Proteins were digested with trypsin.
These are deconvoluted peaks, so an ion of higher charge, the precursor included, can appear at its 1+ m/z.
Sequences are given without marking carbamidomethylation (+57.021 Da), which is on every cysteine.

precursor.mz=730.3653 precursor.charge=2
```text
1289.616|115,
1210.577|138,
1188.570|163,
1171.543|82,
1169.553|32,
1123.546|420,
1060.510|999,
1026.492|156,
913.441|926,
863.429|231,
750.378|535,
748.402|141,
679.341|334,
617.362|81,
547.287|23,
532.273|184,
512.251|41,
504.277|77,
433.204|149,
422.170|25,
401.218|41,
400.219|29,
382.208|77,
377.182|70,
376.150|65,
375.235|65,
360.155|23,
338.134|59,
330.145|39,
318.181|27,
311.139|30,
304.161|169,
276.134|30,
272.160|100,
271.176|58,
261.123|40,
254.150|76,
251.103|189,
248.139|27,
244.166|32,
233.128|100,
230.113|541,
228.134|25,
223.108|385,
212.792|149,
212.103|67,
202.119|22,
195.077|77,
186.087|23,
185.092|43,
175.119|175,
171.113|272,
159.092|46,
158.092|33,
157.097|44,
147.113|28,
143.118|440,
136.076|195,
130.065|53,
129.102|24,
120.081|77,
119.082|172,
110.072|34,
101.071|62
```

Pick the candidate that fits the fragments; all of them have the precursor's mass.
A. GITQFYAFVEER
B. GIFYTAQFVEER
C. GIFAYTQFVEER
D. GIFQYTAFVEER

The peptide is GITQFYAFVEER (A). b and y ions matched to peaks: 14 for A, 8 for B, 8 for C and 9 for D.

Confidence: 99%
Assignments: 175.119: y1 | 304.161: y2 | 433.204: y3 | 532.273: y4 | 679.341: y5 | 750.378: y6 | 913.441: y7 | 1060.510: y8 | 1188.570: y9 | 1289.616: y10 | 171.113: b2 | 272.160: b3 | 400.219: b4 | 547.287: b5 | 158.092: y1-NH3 | 1171.543: y9-NH3 | 254.150: b3-H2O | 382.208: b4-H2O | 143.118: a2 | 244.166: a3 | 202.119: internal TQ-CO | 212.103: internal TQ-H2O | 230.113: internal TQ | 248.139: internal QF-CO | 276.134: internal QF | 311.139: internal FY | 318.181: internal AFV | 377.182: internal TQF | 101.071: immonium Q | 120.081: immonium F | 136.076: immonium Y